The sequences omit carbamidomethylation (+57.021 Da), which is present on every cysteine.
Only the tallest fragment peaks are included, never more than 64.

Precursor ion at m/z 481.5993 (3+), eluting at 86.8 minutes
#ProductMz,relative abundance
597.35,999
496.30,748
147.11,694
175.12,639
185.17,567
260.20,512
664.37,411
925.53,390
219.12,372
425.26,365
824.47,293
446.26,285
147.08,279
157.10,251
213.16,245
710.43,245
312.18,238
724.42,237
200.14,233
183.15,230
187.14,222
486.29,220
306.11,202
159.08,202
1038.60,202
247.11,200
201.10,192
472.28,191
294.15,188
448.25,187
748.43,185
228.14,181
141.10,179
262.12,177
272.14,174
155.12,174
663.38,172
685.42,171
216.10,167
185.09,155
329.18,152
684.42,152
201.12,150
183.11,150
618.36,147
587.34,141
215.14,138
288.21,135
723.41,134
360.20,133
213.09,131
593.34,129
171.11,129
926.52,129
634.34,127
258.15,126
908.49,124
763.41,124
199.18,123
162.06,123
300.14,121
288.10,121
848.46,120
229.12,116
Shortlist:
1. GTM[+15.9949]VLTNLTALHR (99%)
Monoisotopic mass: 1441.7711 Da; Cleavages seen: 11 of 12; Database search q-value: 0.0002; Protein: Cytochrome P450 2J4 (CYP2J4, Q9QXF7); Protein positions: 397-409; Residues the ladder does not order: G1-T2
Labelled peaks: 597.35: y5+; 496.30: y4+; 175.12: y1+; 925.53: y8+; 425.26: y3+; 824.47: y7+; 710.43: y6+; 312.18: y2+; 306.11: b3+; 159.08: b2+; 1038.60: y9+; 329.18: internal LTN; 360.20: internal M[+15.9949]VL; 634.34: y11-NH3++; 908.49: y8-NH3+; 288.10: b3-H2O+

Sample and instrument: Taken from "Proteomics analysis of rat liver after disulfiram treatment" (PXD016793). The sample was sourced from Rattus norvegicus. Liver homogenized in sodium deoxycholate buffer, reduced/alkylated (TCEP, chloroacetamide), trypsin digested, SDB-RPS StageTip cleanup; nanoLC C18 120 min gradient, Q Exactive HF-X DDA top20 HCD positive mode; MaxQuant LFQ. Cleaved with trypsin. How were the ions fragmented? By HCD.